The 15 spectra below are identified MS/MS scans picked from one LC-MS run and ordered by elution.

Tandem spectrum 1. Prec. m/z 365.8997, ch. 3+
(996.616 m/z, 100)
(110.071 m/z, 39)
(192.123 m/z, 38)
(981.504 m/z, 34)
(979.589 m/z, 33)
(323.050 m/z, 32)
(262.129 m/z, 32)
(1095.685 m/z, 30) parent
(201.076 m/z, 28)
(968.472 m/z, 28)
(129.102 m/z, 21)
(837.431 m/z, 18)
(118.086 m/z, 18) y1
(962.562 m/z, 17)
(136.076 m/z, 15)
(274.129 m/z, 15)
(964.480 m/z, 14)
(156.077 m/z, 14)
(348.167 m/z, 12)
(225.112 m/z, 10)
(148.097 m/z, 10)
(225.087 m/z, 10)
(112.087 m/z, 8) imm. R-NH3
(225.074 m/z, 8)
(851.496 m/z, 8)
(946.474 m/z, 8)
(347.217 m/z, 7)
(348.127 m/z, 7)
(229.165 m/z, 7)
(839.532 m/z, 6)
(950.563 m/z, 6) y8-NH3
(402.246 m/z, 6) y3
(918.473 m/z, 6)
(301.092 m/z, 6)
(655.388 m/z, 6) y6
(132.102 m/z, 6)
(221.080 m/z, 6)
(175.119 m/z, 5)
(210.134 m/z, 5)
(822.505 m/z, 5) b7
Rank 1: KRRPGVQRV
Probability correct: 90%
Next best: none
Calculated mass: 1094.6785 Da | Precursor mass error: -1.1 ppm | Source protein: Eukaryotic translation initiation factor 4 gamma 3 (EIF4G3, O43432) | Position in protein: 1022-1030 | Taxon: Homo sapiens

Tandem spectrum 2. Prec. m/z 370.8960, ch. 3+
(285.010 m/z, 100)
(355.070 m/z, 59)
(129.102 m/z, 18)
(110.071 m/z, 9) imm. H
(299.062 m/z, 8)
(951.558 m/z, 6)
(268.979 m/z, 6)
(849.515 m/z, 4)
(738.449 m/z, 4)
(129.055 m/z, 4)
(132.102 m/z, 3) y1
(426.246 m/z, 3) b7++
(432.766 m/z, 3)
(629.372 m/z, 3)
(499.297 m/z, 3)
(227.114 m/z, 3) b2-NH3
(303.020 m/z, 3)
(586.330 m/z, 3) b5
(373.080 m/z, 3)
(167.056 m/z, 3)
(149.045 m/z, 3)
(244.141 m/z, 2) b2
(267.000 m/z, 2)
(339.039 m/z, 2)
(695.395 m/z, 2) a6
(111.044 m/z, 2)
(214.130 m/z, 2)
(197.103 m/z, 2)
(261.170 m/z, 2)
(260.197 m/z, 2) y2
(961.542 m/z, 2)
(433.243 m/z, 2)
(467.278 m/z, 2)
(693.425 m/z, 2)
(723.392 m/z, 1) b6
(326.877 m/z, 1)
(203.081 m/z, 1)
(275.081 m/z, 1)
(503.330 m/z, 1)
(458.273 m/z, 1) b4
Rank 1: SRLTQHKKI
Probability correct: 90%
Next best: none
Calculated mass: 1109.6669 Da | Precursor mass error: -0.7 ppm

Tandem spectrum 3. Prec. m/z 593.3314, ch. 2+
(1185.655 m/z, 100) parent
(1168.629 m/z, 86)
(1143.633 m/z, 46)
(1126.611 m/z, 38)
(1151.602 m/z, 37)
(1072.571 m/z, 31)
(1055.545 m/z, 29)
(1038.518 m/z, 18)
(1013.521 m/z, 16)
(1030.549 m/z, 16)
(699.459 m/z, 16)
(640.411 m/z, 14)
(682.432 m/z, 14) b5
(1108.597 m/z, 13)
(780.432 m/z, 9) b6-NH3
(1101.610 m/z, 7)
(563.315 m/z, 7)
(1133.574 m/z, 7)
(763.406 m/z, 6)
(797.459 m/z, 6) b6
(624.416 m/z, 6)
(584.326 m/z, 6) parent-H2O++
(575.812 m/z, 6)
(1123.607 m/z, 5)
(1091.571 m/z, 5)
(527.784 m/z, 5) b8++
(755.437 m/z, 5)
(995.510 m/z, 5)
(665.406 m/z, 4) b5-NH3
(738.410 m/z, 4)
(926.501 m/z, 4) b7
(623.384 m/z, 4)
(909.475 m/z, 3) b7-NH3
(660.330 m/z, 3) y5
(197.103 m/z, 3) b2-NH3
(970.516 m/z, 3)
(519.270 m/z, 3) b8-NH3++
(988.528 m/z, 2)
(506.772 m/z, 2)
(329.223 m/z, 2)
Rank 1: GRRRRDEQL
Probability correct: 90%
Next best: none
Calculated mass: 1184.6487 Da | Precursor mass error: -0.3 ppm | Source protein: Fos-related antigen 2 (FOSL2, P15408) | Position in protein: 111-119 | Taxon: Homo sapiens

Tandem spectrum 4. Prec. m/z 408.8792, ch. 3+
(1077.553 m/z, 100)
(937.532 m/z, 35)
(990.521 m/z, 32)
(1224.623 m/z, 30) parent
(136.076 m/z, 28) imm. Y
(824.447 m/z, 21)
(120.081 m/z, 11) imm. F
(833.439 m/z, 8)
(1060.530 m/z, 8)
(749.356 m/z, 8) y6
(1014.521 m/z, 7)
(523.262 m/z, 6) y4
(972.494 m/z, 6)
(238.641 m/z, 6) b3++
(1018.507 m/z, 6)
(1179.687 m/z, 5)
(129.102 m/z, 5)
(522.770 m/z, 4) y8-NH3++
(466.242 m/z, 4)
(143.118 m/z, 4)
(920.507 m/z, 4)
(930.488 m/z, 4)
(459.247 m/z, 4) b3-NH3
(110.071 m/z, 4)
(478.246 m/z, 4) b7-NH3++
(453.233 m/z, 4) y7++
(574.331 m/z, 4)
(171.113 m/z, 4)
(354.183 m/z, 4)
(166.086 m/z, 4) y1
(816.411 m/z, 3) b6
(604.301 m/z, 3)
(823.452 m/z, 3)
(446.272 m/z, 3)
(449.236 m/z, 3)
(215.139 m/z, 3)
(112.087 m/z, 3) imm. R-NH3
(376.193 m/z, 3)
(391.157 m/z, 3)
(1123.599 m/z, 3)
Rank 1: YRRPENRSF
Probability correct: 99%
Next best: none
Calculated mass: 1223.6160 Da | Precursor mass error: -0.1 ppm | Source protein: Ribosome quality control complex subunit TCF25 (TCF25, Q9BQ70) | Position in protein: 335-343 | Taxon: Homo sapiens

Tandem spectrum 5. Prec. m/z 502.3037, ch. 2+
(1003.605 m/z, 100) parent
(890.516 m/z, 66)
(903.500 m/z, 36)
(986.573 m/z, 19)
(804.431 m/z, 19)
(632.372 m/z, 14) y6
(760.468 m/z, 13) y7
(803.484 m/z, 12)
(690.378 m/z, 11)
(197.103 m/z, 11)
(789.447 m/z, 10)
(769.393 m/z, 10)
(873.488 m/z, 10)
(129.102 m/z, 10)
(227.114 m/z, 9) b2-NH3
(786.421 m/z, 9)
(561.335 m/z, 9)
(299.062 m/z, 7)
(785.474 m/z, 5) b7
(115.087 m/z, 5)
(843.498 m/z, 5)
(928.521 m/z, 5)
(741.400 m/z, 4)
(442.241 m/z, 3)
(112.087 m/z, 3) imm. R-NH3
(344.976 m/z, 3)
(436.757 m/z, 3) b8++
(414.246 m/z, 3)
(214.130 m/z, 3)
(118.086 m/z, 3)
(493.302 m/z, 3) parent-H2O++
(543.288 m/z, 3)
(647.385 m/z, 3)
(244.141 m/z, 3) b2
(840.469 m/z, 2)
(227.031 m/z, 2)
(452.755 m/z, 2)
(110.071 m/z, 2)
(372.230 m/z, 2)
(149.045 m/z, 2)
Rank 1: SRKGLSRSL
Probability correct: 90%
Next best: none
Calculated mass: 1002.5934 Da | Precursor mass error: -0.6 ppm | Source protein: Trafficking protein particle complex subunit 8 (TRAPPC8, Q9Y2L5) | Position in protein: 377-385 | Taxon: Homo sapiens
Looks chimeric with: GRVETSRVV, charge 2, m/z 501.79; its peaks: 118.086: y1; 214.130: b2; 442.241: b4; 543.288: b5; 561.335: y5; 690.378: y6; 786.421: b7; 789.447: y7

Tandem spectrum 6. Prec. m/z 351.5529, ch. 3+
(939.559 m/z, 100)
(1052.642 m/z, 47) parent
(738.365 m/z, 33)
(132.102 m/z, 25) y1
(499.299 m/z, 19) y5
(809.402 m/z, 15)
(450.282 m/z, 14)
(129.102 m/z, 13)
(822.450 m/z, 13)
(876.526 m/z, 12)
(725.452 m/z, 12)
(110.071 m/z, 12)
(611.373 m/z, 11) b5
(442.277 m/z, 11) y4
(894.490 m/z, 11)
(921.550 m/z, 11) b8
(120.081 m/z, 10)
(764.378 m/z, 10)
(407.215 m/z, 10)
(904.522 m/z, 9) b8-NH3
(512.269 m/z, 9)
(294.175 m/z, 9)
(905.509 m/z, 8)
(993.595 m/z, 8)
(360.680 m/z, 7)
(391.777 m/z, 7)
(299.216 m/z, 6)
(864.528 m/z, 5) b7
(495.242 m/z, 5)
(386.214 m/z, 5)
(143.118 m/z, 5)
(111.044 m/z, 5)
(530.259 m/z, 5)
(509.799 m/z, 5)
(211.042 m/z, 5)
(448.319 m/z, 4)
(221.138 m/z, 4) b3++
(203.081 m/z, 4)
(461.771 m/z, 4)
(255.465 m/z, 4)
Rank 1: QRRLGPRGL
Probability correct: 99%
Next best: none
Calculated mass: 1051.6363 Da | Precursor mass error: +0.5 ppm | Source protein: Glutathione peroxidase 1 (GPX1, P07203) | Position in protein: 63-71 | Taxon: Homo sapiens

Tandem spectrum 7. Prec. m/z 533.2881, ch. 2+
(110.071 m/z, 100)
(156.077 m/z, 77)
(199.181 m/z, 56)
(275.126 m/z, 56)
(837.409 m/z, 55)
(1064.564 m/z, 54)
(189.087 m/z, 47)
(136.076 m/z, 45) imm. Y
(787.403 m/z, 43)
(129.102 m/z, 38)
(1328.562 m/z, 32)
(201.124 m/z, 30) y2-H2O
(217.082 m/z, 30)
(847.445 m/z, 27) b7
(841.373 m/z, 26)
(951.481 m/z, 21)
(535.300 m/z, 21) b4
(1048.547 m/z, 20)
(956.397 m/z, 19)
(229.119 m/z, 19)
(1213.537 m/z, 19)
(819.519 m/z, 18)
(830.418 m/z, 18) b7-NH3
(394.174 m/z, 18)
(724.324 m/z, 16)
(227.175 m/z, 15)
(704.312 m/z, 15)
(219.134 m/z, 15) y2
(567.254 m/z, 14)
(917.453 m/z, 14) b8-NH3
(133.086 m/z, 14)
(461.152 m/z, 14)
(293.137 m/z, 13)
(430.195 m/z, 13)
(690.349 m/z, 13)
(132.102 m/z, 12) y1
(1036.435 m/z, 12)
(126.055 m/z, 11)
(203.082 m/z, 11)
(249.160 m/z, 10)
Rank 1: KRSYPTNSL
Probability correct: 90%
Next best: none
Calculated mass: 1064.5615 Da | Precursor mass error: +0.2 ppm | Source protein: Semaphorin-6A (SEMA6A, Q9H2E6) | Position in protein: 917-925 | Taxon: Homo sapiens

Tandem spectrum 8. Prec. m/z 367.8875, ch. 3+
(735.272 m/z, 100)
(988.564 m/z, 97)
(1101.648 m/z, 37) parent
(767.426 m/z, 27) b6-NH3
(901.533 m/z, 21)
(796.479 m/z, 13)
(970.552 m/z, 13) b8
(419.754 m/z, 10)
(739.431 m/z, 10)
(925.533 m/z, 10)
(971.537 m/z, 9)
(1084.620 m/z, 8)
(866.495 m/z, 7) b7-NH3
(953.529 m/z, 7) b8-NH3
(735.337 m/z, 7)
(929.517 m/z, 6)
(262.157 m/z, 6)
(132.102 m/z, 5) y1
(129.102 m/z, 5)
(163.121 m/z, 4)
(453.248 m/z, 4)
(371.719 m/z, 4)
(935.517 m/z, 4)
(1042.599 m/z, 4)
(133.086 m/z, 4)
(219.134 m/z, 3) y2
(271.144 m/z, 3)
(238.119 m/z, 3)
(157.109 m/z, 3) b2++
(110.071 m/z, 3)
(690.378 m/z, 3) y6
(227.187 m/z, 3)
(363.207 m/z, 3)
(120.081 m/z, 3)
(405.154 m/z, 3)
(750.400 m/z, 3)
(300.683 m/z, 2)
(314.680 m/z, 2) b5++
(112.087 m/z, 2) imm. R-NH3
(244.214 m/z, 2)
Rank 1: RRVSERVSL
Probability correct: 99%
Next best: none
Calculated mass: 1100.6414 Da | Precursor mass error: -0.7 ppm | Source protein: Ras and Rab interactor 3 (RIN3, Q8TB24) | Position in protein: 389-397 | Taxon: Homo sapiens

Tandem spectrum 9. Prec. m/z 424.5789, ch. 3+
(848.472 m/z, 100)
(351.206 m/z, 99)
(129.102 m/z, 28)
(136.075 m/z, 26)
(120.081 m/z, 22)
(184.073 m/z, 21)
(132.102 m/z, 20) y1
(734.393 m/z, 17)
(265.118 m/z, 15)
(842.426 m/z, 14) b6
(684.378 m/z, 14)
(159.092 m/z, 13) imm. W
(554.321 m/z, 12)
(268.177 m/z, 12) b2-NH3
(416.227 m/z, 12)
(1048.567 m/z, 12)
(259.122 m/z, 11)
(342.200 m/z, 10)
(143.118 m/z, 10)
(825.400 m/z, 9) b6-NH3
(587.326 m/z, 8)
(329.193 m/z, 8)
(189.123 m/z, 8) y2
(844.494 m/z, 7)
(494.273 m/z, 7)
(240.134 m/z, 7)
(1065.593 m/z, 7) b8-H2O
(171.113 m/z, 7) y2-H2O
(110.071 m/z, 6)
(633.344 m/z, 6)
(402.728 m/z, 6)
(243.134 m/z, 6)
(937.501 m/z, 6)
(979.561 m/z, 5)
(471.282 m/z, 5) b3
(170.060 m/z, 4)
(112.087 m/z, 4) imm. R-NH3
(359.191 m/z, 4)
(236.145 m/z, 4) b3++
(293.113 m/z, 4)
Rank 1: KRWQNEKLGL
Probability correct: 99%
Next best: none
Calculated mass: 1270.7146 Da | Precursor mass error: +0.2 ppm | Source protein: B-cell antigen receptor complex-associated protein alpha chain (CD79A, P11912) | Position in protein: 167-176 | Taxon: Homo sapiens

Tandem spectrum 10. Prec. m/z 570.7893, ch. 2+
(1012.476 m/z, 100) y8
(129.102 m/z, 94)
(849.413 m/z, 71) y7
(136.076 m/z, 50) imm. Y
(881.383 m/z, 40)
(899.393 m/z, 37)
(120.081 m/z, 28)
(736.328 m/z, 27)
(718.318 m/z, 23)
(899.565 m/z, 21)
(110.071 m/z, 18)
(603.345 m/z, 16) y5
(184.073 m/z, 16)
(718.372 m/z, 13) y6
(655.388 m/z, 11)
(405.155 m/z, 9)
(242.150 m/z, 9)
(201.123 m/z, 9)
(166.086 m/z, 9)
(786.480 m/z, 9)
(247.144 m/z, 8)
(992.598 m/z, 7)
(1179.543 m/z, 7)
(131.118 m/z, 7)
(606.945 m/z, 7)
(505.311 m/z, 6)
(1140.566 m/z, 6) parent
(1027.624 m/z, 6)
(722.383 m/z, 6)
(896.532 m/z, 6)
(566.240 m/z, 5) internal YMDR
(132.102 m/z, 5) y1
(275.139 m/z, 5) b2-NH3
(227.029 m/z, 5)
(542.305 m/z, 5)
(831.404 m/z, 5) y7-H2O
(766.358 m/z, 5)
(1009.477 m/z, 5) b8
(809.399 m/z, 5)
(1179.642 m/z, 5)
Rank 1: KYMDRSLDI
Probability correct: 99%
Next best: none
Calculated mass: 1139.5645 Da | Precursor mass error: -0.4 ppm | Source protein: Stromal membrane-associated protein 2 (SMAP2, Q8WU79) | Position in protein: 122-130 | Taxon: Homo sapiens

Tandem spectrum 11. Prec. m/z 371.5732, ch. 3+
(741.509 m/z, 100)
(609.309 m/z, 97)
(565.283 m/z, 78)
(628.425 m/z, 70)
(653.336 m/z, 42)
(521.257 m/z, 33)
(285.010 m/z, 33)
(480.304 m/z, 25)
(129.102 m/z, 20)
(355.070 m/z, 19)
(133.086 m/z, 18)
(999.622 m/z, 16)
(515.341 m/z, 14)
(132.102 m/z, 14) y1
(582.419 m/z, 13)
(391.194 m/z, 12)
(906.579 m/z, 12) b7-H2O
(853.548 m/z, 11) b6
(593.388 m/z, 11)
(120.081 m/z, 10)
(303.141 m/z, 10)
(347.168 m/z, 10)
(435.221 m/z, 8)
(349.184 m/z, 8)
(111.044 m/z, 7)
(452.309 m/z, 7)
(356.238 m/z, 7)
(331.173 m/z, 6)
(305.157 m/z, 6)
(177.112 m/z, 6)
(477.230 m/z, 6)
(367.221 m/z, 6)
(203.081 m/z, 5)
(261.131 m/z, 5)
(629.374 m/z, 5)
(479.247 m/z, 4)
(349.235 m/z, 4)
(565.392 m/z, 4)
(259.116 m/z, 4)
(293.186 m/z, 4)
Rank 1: RRIWLKAGL
Probability correct: 90%
Next best: none
Calculated mass: 1111.6978 Da | Precursor mass error: -0.1 ppm | Source protein: Small ribosomal subunit protein mS38 (AURKAIP1, Q9NWT8) | Position in protein: 174-182 | Taxon: Homo sapiens

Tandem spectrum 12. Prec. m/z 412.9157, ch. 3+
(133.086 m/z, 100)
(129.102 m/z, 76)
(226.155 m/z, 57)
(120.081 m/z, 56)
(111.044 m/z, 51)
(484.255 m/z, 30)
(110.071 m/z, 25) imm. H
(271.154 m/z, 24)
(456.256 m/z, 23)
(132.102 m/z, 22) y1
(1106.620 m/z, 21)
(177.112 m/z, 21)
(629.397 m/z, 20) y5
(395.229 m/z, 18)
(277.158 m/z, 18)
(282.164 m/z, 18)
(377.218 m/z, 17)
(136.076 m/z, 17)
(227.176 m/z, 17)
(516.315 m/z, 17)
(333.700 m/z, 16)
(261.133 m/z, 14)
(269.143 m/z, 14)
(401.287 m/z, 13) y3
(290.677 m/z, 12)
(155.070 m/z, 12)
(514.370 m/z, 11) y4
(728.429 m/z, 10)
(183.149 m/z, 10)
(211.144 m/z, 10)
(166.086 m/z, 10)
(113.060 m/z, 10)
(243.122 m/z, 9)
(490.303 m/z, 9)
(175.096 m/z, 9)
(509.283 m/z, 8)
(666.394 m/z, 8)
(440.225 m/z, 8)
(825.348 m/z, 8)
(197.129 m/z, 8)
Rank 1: KRWHDLLRL
Probability correct: 90%
Next best: none
Calculated mass: 1235.7251 Da | Precursor mass error: +0.1 ppm | Source protein: Midasin (MDN1, Q9NU22) | Position in protein: 759-767 | Taxon: Homo sapiens

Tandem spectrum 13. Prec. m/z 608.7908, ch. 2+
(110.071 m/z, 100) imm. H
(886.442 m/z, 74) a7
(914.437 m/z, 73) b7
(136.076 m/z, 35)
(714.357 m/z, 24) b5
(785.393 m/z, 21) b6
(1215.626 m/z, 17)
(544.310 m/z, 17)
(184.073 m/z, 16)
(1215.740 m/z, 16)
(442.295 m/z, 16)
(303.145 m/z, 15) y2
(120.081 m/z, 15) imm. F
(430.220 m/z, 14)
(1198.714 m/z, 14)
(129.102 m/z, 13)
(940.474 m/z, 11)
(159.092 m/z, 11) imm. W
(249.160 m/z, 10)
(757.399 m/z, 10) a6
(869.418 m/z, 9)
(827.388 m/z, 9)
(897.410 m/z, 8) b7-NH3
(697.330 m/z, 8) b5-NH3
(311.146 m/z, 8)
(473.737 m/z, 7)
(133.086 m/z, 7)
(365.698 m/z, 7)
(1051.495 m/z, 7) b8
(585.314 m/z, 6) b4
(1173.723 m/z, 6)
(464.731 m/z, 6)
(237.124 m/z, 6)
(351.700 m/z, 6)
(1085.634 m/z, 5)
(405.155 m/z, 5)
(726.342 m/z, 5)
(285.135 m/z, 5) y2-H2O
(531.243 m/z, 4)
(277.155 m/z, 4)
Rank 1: RWLEEAEHF
Probability correct: 99%
Next best: none
Calculated mass: 1215.5673 Da | Precursor mass error: -0.2 ppm | Source protein: Tetratricopeptide repeat protein 7A (TTC7A, Q9ULT0) | Position in protein: 463-471 | Taxon: Homo sapiens

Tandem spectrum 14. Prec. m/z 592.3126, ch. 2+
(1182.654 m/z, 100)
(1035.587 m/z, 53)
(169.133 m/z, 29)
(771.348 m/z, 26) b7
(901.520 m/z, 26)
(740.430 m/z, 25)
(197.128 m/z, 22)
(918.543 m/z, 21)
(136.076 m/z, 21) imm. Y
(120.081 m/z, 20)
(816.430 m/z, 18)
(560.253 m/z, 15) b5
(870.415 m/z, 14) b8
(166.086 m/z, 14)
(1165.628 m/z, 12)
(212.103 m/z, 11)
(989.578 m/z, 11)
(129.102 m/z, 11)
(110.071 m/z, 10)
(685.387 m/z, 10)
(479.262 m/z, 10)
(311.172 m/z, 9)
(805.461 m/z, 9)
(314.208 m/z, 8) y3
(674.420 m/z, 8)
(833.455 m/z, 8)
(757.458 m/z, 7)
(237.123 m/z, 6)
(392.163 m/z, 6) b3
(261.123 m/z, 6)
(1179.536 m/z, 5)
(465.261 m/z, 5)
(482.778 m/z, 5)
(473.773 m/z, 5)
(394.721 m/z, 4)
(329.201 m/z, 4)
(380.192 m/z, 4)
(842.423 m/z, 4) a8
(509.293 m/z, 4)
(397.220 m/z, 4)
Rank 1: MPYPAPNVPVV
Probability correct: 90%
Next best: none
Calculated mass: 1182.6107 Da | Precursor mass error: -0.1 ppm | Source protein: Protein numb homolog (NUMB, P49757) | Position in protein: 517-527 | Taxon: Homo sapiens

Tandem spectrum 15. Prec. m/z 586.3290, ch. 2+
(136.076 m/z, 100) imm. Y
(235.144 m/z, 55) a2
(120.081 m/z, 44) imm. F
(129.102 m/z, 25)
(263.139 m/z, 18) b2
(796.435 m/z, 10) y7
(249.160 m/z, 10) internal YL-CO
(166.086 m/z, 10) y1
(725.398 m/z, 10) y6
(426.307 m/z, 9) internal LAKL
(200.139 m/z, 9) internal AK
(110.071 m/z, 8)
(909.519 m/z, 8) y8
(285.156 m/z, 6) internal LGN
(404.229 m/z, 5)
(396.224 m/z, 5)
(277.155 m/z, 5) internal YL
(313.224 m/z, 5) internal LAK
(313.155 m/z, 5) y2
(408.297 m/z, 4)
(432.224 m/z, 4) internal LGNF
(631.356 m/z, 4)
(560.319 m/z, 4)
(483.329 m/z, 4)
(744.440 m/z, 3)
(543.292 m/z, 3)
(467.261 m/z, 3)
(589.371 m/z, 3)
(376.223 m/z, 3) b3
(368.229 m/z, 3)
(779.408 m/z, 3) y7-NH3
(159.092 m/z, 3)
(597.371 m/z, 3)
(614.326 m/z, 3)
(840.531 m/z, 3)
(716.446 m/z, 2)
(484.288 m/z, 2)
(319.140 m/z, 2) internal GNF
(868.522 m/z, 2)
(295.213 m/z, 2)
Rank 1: VYLAKLGNFF
Probability correct: 99%
Next best: none
Calculated mass: 1170.6437 Da | Precursor mass error: -0.2 ppm | Source protein: Ras GTPase-activating-like protein IQGAP1 (IQGAP1, P46940) | Position in protein: 76-85 | Taxon: Homo sapiens

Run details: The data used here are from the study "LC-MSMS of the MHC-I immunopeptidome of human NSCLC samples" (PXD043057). The sample was taken from Homo sapiens. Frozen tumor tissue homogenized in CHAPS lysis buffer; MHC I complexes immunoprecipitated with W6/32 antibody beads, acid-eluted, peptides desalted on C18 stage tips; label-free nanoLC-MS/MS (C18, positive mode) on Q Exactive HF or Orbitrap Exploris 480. Conditions of this sample: material: lung tumor tissue; clinical group: non-small cell lung carcinoma; extract: MHC class I immunoprecipitation (W6/32), eluted peptides. Prep note: protease digestion skipped.